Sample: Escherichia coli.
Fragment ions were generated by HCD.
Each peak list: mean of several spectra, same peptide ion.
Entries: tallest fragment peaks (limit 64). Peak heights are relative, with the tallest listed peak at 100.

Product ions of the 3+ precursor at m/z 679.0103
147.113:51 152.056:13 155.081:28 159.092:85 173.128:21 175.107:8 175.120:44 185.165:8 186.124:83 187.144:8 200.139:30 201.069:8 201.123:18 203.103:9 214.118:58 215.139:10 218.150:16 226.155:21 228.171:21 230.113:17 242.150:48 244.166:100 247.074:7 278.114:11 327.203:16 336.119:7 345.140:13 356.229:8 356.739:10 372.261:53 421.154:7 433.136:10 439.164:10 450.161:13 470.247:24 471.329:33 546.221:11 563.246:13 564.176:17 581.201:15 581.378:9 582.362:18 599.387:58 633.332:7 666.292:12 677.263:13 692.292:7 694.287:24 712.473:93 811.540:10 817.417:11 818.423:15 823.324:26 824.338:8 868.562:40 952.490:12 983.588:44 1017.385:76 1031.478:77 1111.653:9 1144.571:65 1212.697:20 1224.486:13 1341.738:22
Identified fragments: [(147.11, "y1 +K"), (244.17, "y2 +P"), (372.26, "y3 +K"), (471.33, "y4 +V"), (599.39, "y5 +Q"), (712.47, "y6 +I"), (356.74, "y6++"), (811.54, "y7 +V"), (868.56, "y8 +G"), (983.59, "y9 +D"), (1111.65, "y10 +Q"), (1212.70, "y11 +T"), (1341.74, "y12 +E"), (952.49, "y17++"), (247.07, "b2 +MN[+0.9840]"), (581.20, "b5 +GYN"), (694.29, "b6 +I"), (823.32, "b7 +E"), (1224.49, "b11"), (226.16, "y2-H2O"), (582.36, "y5-NH3"), (564.18, "b5-NH3"), (677.26, "b6-NH3"), (666.29, "a6"), (228.17, "int(VK)"), (230.11, "int(TQ)"), (242.15, "int(IQ)"), (278.11, "int(YN)"), (336.12, "int(N[+0.9840]GY)"), (345.14, "int(TQD)"), (356.23, "int(QVK)"), (450.16, "int(N[+0.9840]GYN)"), (824.34, "b7 iso1")]
Putative peptide: MN[+0.9840]GYNIETQDGVIQVKPK
Confidence in the match: 99%
Molecular formula: C88H143N23O30S
Explained intensity: 52%
Bonds covered: 15 of 17
Protein's organism: Escherichia coli